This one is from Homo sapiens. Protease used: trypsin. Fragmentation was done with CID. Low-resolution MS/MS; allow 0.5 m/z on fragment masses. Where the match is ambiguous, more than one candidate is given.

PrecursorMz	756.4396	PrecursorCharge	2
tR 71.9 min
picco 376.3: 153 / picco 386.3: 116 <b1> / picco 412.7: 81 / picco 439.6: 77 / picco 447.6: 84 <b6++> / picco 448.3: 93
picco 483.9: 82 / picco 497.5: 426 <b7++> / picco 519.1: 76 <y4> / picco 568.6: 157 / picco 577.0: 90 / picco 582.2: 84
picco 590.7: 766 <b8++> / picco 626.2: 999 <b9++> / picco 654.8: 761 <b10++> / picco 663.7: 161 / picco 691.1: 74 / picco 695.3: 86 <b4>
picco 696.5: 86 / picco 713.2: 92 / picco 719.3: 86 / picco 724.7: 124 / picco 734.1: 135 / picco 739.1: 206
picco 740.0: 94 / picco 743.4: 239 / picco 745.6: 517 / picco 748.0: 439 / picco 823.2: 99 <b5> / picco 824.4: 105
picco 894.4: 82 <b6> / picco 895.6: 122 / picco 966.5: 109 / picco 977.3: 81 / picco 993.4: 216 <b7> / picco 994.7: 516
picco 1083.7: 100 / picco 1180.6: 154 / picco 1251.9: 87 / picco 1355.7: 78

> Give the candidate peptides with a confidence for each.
{"(+229.16)-RIPVQAVWAGW": 0.98}

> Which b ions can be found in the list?
b1, b4, b5, b6, b7, b8, b9 and b10.

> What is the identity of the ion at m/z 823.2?
You are looking at b5 at m/z 823.2, which corresponds to the first 5 residues (RIPVQ), charge 1+.

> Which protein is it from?
Acetyl-CoA carboxylase 1 (ACACA, Q13085), residues 199 to 209; it is shared, with other genes numbering 1.

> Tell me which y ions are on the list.
y4.